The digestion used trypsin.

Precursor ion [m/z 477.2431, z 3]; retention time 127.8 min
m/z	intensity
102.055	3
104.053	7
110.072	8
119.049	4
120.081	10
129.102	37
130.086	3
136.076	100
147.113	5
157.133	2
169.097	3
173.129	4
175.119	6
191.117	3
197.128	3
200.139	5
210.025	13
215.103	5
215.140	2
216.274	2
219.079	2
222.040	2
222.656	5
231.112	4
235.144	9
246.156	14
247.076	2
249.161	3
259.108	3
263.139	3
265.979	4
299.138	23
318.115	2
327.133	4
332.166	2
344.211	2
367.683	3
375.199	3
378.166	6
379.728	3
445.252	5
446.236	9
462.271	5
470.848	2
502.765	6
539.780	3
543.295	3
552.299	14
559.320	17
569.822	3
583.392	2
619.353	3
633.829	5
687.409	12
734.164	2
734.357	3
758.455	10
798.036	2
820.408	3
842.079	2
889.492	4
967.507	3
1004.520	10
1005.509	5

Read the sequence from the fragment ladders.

Precursor: m/z 477.2431; charge: 3+; neutral mass: 1428.707 Da.

The y ladder begins at 19.018 (water plus a proton) and is read from the C-terminus:
y1 175.119: +156.101 = R
y2 246.156: +71.037 = A
y3 375.199: +129.043 = E
y4 446.236: +71.037 = A
y5 559.320: +113.084 = L/I
y6 687.409: +128.089 = K
y7 758.455: +71.046 = A
y8 889.492: +131.037 = M
y9 1004.520: +115.028 = D
Last y ion to whole peptide (MH+): 425.19 = a gap that this step does not resolve

The steps fix <425.19>DMAKLAEAR, where a mass stands for residues that they leave open. Leu and Ile weigh the same, so both are written L.

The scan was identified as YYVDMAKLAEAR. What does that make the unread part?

The gap of 425.19 is YYV, calculated 425.195.
The peptide's calculated mass is 1428.707 Da.

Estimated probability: 0.99
Peak labels: imm(E) 102.055; imm(M) 104.053; imm(Y) 136.076; y(1) 175.119; AK internal 200.139; VD internal 215.103; DM-28 internal 219.079; YV-28 internal 235.144; y(2) 246.156; DM internal 247.076; YV internal 263.139; a(2) 299.138; DMA internal 318.115; b(2) 327.133; y(6)^2 344.211; y(3) 375.199; YVD internal 378.166; y(7)^2 379.728; y(8)^2 445.252; y(4) 446.236; y(9)^2 502.765; y(10)-18^2 543.295; y(10)^2 552.299; y(5) 559.320; y(11)^2 633.829; y(6) 687.409; y(7) 758.455; y(8) 889.492; y(9) 1004.520